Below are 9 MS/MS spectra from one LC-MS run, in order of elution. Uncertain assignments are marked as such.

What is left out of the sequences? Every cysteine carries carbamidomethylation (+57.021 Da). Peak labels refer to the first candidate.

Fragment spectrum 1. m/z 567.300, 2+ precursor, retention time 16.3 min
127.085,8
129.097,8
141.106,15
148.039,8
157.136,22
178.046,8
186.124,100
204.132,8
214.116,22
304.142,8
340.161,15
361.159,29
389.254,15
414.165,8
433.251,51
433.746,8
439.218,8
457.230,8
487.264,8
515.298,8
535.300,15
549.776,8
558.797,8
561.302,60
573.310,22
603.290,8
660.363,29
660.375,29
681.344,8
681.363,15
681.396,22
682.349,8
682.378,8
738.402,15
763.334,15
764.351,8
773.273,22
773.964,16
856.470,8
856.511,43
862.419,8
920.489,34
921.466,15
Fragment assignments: 204.13: y2 | 389.25: y4 | 561.30: y6 | 660.36: y7 | 920.49: y9 | 214.12: b2 | 361.16: b3 | 573.31: b5 | 487.26: y5-NH3 | 681.36: b7-CH4SO | 457.23: b9-NH3^2 | 186.12: a2 | 535.30: parent-CH4SO^2 | 558.80: parent-NH3^2 | 682.38: b7-CH4SO M+1
Peptide matches: {"NVM(ox)LVGDGKGK": "very high, 99%"}
Modifications: oxidation on M3
Calculated monoisotopic mass: 1132.5910 Da

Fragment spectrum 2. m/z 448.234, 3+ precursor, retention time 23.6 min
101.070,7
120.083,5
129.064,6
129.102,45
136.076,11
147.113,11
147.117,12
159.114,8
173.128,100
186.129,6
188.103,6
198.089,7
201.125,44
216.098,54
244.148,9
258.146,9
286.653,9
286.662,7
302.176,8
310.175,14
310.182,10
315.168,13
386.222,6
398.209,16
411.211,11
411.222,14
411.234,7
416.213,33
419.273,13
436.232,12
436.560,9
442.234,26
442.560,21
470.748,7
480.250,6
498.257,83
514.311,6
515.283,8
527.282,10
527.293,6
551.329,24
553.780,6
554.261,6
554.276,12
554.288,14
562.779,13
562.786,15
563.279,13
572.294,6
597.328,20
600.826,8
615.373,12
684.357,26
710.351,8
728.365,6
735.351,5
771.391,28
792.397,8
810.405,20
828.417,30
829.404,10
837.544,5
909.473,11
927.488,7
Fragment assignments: 147.11: y1 | 310.18: y2 | 411.22: y3 | 498.26: y4 | 597.33: y5 | 684.36: y6 | 771.39: y7 | 828.42: y8 | 927.49: y9 | 201.13: b2 | 302.18: b3 | 416.21: b4 | 515.28: b5 | 572.29: b6 | 129.10: y1-H2O | 480.25: y4-H2O | 810.41: y8-H2O | 909.47: y9-H2O | 562.79: y11-H2O^2 | 563.28: y11-NH3^2 | 398.21: b4-H2O | 554.29: b6-H2O | 728.37: b8-H2O | 173.13: a2 | 442.23: parent-H2O^3 | 442.56: parent-NH3^3 | 188.10: internal TN-CO | 198.09: internal TN-H2O | 216.10: internal TN | 315.17: internal VTN | 136.08: immonium Y
Peptide matches: {"TVTNVGSSVSTYK": "very high, 99%"}
Modifications: none
Calculated monoisotopic mass: 1341.6776 Da

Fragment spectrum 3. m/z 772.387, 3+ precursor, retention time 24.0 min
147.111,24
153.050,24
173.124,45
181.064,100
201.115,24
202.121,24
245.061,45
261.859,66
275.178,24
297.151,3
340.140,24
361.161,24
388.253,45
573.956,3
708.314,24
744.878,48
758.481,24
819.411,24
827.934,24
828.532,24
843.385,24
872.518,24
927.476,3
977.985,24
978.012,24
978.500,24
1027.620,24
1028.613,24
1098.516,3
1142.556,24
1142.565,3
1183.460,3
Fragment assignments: 147.11: y1 | 275.18: y2 | 388.25: y3 | 758.48: y7 | 872.52: y8 | 827.93: y15^2 | 927.48: y17^2 | 978.01: y18^2 | 361.16: b3 | 819.41: y15-NH3^2 | 245.06: b2-NH3 | 978.50: y18^2 M+1
Peptide matches: {"NM(ox)VTAQGRDDPNQNTGIVIQK": "high, 90%"}
Modifications: oxidation on M2
Calculated monoisotopic mass: 2314.1336 Da

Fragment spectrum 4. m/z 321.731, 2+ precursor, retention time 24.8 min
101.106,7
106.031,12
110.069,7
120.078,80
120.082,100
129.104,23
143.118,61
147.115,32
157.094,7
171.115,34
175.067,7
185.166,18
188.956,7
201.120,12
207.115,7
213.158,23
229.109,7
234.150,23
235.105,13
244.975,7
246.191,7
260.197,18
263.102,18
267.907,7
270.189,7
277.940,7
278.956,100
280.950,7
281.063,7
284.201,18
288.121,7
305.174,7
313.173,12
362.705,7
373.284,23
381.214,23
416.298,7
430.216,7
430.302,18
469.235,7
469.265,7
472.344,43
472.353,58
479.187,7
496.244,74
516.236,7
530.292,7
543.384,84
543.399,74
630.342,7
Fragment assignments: no ion series assigned
Peptide matches: no confident match

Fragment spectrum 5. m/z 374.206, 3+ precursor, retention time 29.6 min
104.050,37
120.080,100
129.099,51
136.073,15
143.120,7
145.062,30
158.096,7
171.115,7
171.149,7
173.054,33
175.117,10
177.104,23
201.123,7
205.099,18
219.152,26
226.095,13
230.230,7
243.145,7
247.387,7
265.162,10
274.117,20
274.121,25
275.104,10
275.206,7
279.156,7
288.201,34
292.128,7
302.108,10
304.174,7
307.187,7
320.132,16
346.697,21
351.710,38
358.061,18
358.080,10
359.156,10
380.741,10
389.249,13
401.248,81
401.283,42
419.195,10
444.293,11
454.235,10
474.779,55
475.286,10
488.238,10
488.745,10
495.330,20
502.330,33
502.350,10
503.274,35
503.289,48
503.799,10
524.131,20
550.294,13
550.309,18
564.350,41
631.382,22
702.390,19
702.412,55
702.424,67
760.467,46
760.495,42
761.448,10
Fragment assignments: 275.21: y2 | 389.25: y3 | 502.33: y4 | 631.38: y5 | 702.41: y6 | 351.71: y6^2 | 401.25: y7^2 | 474.78: y8^2 | 503.29: y9^2 | 173.05: b2 | 320.13: b3 | 419.20: b4 | 129.10: y1-H2O | 307.19: y5-H2O^2 | 302.11: b3-H2O | 145.06: a2 | 292.13: a3 | 120.08: immonium F | 475.29: y8^2 M+1 | 503.80: y9^2 M+1
Peptide matches: {"DGFVAELNKK": "very high, 99%"}
Modifications: none
Calculated monoisotopic mass: 1119.5924 Da
Source protein: Basic secretory protease (CK203_023804, A0A438E9W8)
Species: Vitis vinifera

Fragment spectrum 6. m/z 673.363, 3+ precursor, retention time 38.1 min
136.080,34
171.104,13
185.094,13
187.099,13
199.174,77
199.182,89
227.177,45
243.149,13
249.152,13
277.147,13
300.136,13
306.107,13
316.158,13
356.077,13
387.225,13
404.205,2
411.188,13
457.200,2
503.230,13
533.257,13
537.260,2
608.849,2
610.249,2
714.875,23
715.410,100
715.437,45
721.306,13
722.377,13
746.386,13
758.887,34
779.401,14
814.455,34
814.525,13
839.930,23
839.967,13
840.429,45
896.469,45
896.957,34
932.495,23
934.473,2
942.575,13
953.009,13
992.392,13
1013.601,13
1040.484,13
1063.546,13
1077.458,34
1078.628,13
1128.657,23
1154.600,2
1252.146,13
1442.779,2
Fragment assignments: 715.41: y6 | 814.46: y7 | 942.58: y8 | 1013.60: y9 | 1128.66: y10 | 714.88: y13^2 | 839.93: y15^2 | 896.47: y16^2 | 953.01: y17^2 | 227.18: b2 | 199.18: a2 | 840.43: y15^2 M+1 | 896.96: y16^2 M+1
Peptide matches: {"ILLYSGDQDAKVPLTQTR": "high, 90%"}
Modifications: none
Calculated monoisotopic mass: 2017.0844 Da

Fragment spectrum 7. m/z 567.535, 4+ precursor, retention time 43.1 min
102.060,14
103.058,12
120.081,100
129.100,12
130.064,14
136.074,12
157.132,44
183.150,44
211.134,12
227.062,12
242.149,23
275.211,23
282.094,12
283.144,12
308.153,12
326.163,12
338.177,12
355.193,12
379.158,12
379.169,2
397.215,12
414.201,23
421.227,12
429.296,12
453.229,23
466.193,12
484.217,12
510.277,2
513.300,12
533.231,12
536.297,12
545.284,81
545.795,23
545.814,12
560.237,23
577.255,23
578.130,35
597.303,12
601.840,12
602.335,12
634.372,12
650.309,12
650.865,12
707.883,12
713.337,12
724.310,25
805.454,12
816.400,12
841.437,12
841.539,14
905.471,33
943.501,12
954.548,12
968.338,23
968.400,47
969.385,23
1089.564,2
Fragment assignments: 275.21: y2 | 905.47: y8 | 453.23: y8^2 | 1089.56: y10 | 545.28: y10^2 | 601.84: y11^2 | 707.88: y13^2 | 414.20: b4 | 577.26: b5 | 724.31: b6 | 968.40: b8 | 129.10: y1-H2O | 954.55: y9-CH4SO | 513.30: y10-CH4SO^2 | 560.24: b5-NH3 | 242.15: internal AIG | 379.16: internal TNY | 397.22: internal DPIA | 120.08: immonium F | 136.07: immonium Y | 545.80: y10^2 M+1 | 602.34: y11^2 M+1
Peptide matches: {"TPTNYFEDPIAIGAFHAM(ox)KK": "high, 90%"}
Modifications: oxidation on M18
Calculated monoisotopic mass: 2266.1092 Da
Source protein: Cucumisin (VIT_13s0019g02490, F6HNS9)
Species: Vitis vinifera

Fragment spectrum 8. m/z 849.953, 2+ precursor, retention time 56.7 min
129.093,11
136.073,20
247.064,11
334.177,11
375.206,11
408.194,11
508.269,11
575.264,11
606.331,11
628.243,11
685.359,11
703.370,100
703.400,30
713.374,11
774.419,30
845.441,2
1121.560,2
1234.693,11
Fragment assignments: 606.33: y6 | 703.37: y7 | 774.42: y8 | 845.44: y9 | 1121.56: y11 | 1234.69: y12 | 334.18: y3-NH3 | 685.36: y7-H2O | 136.07: immonium Y
Peptide matches: {"LMGYLYLAAPPTGFGK": "high, 90%"}
Modifications: none
Calculated monoisotopic mass: 1697.8851 Da

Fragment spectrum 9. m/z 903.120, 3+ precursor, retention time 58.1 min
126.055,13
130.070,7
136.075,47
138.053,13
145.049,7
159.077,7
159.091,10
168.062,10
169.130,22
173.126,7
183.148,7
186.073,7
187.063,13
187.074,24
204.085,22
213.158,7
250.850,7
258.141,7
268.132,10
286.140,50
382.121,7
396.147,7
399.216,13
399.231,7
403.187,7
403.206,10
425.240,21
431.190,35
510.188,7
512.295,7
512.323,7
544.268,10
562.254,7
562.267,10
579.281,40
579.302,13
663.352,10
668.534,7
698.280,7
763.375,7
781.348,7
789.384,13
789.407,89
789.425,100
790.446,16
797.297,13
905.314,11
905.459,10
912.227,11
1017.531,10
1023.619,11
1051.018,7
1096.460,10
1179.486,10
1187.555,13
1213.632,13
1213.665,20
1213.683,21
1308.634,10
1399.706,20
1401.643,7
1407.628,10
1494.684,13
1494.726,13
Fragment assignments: 579.28: y5 | 789.43: y7 | 1017.53: y9 | 1213.67: y11 | 1399.71: y12 | 187.07: b2 | 286.14: b3 | 399.23: b4 | 512.30: b5 | 1308.63: b12 | 1494.68: b13 | 562.27: y5-NH3 | 268.13: b3-H2O | 159.08: a2 | 258.14: a3 | 396.15: internal EHE | 425.24: internal PVID | 510.19: internal QDEH | 136.08: immonium Y | 159.09: immonium W
Peptide matches: {"DAVLLASQDEHEWPVIDPLPSYGR": "high, 90%"}
Modifications: none
Calculated monoisotopic mass: 2706.3289 Da
Source protein: Polygalacturonase (VitviT2T_001699, A0ABY9BGC7)
Species: Vitis vinifera

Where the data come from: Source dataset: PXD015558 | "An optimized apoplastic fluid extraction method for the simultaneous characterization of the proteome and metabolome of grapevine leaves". The biological source of the sample is Vitis vinifera. Sample details: material: leaf apoplastic fluid; extract: apoplastic proteins, methanol/ammonium acetate precipitated, in-gel trypsin digest. For digestion, trypsin was used. The spectra were recorded on TripleTOF 6600.